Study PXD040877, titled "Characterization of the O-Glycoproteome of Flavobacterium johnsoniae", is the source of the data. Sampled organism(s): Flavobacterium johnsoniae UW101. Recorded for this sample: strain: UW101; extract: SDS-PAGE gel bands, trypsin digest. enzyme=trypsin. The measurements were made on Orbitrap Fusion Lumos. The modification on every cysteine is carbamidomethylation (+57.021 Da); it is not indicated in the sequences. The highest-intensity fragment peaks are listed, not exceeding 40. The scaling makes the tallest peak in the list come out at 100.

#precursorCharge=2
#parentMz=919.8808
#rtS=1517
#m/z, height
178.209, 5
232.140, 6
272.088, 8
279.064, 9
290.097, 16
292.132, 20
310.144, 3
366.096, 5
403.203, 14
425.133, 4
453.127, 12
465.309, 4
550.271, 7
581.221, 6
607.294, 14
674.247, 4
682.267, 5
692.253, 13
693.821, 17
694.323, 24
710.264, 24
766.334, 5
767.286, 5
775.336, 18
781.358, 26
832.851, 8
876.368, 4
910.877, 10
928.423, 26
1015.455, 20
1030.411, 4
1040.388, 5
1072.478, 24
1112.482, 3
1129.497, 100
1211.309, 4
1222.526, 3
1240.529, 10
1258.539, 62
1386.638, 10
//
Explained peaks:
* 232.140 = y2+
* 272.088 = b3-H2O+
* 279.064 = DM[Dioxidation] internal
* 290.097 = b3+
* 292.132 = M[Dioxidation]K internal
* 366.096 = SDM[Dioxidation] internal
* 403.203 = y4+
* 425.133 = a4+
* 453.127 = b4+
* 550.271 = y5+
* 581.221 = b5+
* 607.294 = y6+
* 682.267 = a6+
* 692.253 = b6-H2O+
* 693.821 = y14++
* 694.323 = y7+
* 710.264 = b6+
* 766.334 = y15-H2O++
* 767.286 = b7+
* 775.336 = y15++
* 781.358 = y8+
* 832.851 = y16++
* 876.368 = y17++
* 910.877 = parent-H2O++
* 928.423 = y9+
* 1015.455 = y10+
* 1040.388 = b10-H2O+
* 1072.478 = y11+
* 1112.482 = y12-NH3+
* 1129.497 = y12+
* 1240.529 = y13-H2O+
* 1258.539 = y13+
* 1386.638 = y14+
Putative peptide: SSDM[Dioxidation]KEGGSFSSGFGNGR - fairly confident, 90%
Mods: dioxidation on M4; Elemental formula: C73H111N23O31S; Calculated mass: 1837.7537 Da; Share of listed intensity explained: 95%; Bonds covered: 15 of 17; Source protein: SusC-like TonB-dependent receptor (Fjoh_0736, A5FLZ8); Position in protein: 236-253; Order taken from the database: G15-N16, G17-R18